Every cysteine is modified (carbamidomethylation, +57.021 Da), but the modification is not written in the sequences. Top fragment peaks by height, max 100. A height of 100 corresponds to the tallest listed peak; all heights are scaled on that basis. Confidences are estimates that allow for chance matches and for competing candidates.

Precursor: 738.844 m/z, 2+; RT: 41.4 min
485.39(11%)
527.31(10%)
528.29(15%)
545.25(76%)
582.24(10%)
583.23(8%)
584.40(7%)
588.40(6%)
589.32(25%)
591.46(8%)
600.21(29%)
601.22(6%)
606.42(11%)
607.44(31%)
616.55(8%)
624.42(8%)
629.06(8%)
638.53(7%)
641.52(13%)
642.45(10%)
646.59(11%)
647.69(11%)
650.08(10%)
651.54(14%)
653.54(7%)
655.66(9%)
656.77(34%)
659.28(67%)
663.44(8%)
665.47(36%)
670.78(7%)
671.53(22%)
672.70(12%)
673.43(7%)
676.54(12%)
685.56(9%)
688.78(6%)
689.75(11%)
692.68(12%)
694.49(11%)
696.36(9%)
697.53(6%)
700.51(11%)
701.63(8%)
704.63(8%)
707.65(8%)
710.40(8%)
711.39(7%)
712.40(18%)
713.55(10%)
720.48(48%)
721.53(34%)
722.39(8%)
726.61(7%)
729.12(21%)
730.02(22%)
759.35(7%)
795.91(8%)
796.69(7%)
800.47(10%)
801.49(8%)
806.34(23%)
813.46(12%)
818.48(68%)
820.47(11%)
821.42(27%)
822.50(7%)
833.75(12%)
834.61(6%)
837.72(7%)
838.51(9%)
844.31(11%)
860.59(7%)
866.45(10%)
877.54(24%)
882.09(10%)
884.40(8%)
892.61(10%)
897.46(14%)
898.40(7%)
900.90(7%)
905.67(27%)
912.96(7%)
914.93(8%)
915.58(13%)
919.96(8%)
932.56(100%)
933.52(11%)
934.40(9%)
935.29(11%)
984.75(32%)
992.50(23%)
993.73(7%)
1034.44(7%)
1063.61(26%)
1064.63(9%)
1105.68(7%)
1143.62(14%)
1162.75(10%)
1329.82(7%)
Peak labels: b9 932.56; y5 545.25; b8 818.48; y6 659.28; b13²⁺ 665.47; y8 877.54; y9 992.50; y7 806.34; p-H2O²⁺ 730.02; b7 671.53; b11 1143.62; b7 isotope 672.70; b5 485.39; b9 isotope 933.52; b8-H2O 800.47; y13²⁺ 710.40; b7-H2O 653.54; b13 1329.82
What it could be:
1. GKSVLDAFNPNGEE | almost certain
Mods: none
Elemental formula: C63H97N17O24
Calculated monoisotopic mass: 1475.6892 Da
Cleavages seen: 8 of 13
Observed mass: 1475.673 Da
Residues the ladder does not order: K2-L5, P10-N11, G12-E13

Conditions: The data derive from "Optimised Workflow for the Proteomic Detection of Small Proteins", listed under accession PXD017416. Taxon: Bacillus subtilis subsp. subtilis str. 168. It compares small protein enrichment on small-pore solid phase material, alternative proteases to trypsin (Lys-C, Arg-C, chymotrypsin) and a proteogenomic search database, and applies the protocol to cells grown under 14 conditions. The sample: strain: 168 trp+; material: cells (intracellular proteins); extract: Arg-C digest; method: LTQ Orbitrap Elite, CID. Proteins were subjected to digestion with trypsin. Fragmented by CID. Fragments were measured at unit resolution, so match them within 0.5 m/z.